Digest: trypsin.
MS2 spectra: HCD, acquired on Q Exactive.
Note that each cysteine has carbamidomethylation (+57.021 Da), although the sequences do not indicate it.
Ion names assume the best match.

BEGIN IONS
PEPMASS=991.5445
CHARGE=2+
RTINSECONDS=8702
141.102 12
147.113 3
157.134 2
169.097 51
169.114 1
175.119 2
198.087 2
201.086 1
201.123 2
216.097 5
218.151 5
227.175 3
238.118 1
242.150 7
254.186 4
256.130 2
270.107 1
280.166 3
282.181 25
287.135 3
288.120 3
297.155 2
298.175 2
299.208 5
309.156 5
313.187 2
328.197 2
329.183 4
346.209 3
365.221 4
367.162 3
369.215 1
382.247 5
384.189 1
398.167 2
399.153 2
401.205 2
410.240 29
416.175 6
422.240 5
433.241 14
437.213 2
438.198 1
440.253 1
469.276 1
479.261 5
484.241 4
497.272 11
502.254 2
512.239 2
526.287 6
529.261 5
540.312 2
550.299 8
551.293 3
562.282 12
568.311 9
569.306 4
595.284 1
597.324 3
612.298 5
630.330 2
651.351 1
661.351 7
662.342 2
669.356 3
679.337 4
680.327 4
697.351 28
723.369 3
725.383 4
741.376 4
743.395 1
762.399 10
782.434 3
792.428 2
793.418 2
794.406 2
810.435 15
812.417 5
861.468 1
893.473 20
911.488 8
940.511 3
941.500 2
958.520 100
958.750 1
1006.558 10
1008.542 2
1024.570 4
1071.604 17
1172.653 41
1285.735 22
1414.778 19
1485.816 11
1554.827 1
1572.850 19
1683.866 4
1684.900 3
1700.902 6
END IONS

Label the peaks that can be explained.
141.10 (a(2)) | 147.11 (y(1)) | 169.10 (b(2)) | 198.09 (int QS-H2O) | 201.09 (int AE) | 201.12 (y(2)-NH3) | 216.10 (int QS) | 218.15 (y(2)) | 242.15 (int IQ) | 254.19 (a(3)) | 270.11 (int SAE-H2O) | 280.17 (int PVT-H2O) | 282.18 (b(3)) | 287.14 (int QSA) | 288.12 (int SAE) | 298.18 (int PVT) | 313.19 (int AIQ) | 328.20 (y(3)-H2O) | 329.18 (y(3)-NH3) | 346.21 (y(3)) | 382.25 (a(4)) | 401.21 (int SAEI) | 410.24 (b(4)) | 416.18 (int QSAE) | 433.24 (y(4)) | 469.28 (a(5)) | 479.26 (b(5)-H2O) | 497.27 (b(5)) | 526.29 (int PVTVE) | 540.31 (a(6)) | 550.30 (b(6)-H2O) | 562.28 (y(5)) | 568.31 (b(6)) | 661.35 (y(6)) | 669.36 (a(7)) | 679.34 (b(7)-H2O) | 680.33 (b(7)-NH3) | 697.35 (b(7)) | 762.40 (y(7)) | 792.43 (b(8)-H2O) | 810.44 (b(8)) | 861.47 (y(8)) | 893.47 (b(9)-H2O) | 911.49 (b(9)) | 940.51 (y(9)-H2O) | 941.50 (y(9)-NH3) | 958.52 (y(9)) | 1006.56 (b(10)-H2O) | 1024.57 (b(10)) | 1071.60 (y(10)) | 1172.65 (y(11)) | 1285.74 (y(12)) | 1414.78 (y(13)) | 1485.82 (y(14)) | 1554.83 (y(15)-H2O) | 1572.85 (y(15)) | 1683.87 (y(16)-NH3) | 1700.90 (y(16))

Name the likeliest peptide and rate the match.
PAIQSAEITIPVTVESQAK
Confidence in the match: 99%

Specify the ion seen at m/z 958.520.
Peak m/z 958.520 -> y(9): the last 9 residues (PVTVESQAK), charge 1+.

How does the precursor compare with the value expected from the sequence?
Compared with the calculated m/z (991.5439), the error amounts to +0.6 ppm.

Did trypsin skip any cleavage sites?
No.

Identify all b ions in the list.
b2, b3, b4, b5, b6, b7, b8, b9 and b10.